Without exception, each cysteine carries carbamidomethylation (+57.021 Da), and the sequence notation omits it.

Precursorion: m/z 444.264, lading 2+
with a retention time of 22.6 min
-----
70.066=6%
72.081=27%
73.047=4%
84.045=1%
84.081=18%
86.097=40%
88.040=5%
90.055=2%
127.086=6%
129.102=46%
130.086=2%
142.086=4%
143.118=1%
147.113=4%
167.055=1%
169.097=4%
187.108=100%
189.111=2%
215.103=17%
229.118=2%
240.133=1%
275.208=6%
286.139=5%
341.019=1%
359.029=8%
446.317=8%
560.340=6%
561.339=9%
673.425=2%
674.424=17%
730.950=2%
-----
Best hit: DVLDGLKK (0.98)
Elemental formula: C39H70N10O13
Monoisotopic mass: 886.5124 Da
Explained intensity: 79%
Bonds covered: 4 of 7
Observed mass: 886.513 Da
Residues the ladder does not order: D1-V2, D4-L6
Ion assignments:
y1: 147.113
y2: 275.208
y5: 560.340
y6: 673.425
b2: 215.103
y1-18: 129.102
y1-17: 130.086
a1: 88.040
a2: 187.108
int LD: 229.118
int LDG: 286.139
V immonium: 72.081
K-17 immonium: 84.081
L/I immonium: 86.097

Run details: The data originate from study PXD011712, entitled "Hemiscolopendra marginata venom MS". The sample was taken from Hemiscolopendra marginata. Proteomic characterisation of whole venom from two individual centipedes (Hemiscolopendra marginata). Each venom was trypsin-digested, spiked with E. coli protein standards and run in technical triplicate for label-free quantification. Proteins were proteolysed with trypsin. The peptides were measured on Q Exactive.